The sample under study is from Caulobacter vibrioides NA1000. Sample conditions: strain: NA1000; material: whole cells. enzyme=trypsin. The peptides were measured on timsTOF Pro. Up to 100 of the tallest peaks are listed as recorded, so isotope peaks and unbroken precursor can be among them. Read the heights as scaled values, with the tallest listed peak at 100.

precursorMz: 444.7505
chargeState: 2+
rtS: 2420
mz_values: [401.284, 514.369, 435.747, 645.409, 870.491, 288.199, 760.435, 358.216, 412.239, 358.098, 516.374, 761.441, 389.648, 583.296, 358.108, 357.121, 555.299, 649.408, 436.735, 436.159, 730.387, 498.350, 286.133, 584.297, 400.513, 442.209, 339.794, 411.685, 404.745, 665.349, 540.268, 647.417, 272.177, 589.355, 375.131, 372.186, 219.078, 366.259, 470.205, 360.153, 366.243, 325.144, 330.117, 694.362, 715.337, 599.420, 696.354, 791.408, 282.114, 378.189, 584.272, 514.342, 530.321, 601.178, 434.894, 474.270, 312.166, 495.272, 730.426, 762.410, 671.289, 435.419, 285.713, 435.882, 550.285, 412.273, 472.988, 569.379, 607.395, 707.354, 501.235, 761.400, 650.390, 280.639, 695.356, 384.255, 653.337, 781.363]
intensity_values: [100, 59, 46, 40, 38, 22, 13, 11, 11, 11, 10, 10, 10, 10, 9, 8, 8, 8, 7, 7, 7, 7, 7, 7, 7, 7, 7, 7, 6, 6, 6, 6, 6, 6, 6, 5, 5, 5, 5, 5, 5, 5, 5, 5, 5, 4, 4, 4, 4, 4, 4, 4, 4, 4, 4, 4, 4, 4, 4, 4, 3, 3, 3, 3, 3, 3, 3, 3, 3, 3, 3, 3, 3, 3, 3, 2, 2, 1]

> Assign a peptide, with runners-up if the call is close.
{"QDMLLIR": "99%"}

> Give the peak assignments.
y3+: 401.284
y4+: 514.369
precursor-H2O++: 435.747
y5+: 645.409
y2+: 288.199
y6+: 760.435
int(MLL): 358.216
y6+ M+1: 761.441
b3-NH3+: 358.108
b3-H2O+: 357.121
b3+: 375.131
b4-H2O+: 470.205
b5-NH3+: 584.272
y3-NH3+: 384.255